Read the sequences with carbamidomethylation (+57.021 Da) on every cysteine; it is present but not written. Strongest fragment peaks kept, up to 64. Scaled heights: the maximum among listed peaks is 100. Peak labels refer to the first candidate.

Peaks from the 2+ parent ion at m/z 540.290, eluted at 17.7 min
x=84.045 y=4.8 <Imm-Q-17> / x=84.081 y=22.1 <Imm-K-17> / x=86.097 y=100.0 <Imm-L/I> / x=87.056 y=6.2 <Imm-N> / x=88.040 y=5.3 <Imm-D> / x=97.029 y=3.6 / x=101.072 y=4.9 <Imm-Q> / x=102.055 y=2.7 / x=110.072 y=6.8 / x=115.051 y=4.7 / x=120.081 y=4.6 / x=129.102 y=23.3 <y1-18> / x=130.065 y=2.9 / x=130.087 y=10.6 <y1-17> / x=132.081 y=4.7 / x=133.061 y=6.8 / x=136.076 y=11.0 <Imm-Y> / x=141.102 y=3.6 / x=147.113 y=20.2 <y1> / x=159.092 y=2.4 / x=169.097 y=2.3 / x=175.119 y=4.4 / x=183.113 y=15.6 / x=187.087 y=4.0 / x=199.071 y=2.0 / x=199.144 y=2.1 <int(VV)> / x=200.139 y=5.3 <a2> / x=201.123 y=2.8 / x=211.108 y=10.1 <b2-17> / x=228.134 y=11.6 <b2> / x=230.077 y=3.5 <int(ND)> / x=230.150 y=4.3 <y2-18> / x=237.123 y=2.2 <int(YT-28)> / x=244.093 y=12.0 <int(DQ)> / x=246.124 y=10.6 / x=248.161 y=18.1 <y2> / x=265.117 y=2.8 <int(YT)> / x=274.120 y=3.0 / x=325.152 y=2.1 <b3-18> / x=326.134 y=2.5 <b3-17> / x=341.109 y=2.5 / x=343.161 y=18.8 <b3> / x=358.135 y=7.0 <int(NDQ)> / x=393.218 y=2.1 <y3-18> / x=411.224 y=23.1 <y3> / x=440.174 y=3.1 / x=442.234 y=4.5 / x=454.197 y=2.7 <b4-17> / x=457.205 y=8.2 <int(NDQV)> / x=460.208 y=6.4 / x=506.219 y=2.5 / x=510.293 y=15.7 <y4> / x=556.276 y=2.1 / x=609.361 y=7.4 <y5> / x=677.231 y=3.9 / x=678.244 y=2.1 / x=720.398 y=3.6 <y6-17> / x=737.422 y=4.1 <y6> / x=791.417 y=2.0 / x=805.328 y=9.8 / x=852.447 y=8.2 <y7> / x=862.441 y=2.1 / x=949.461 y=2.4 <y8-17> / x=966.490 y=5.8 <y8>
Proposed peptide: LNDQVVYTK
ID confidence: 99%
Mods: none
Formula: C48H78N12O16
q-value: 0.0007
Protein: Coatomer subunit beta, putative (PF3D7_1429800, Q8ILG6)
Protein positions: 521-529
Organism: Plasmodium falciparum

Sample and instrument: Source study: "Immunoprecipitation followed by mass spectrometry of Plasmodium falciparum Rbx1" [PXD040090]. The sample was sourced from Plasmodium falciparum 3D7. Sample details: treatment: Myc-Trap immunoprecipitation; extract: anti-Myc immunoprecipitate eluate. Protease for the digest: trypsin. Instrument and fragmentation method: Q Exactive HF, HCD.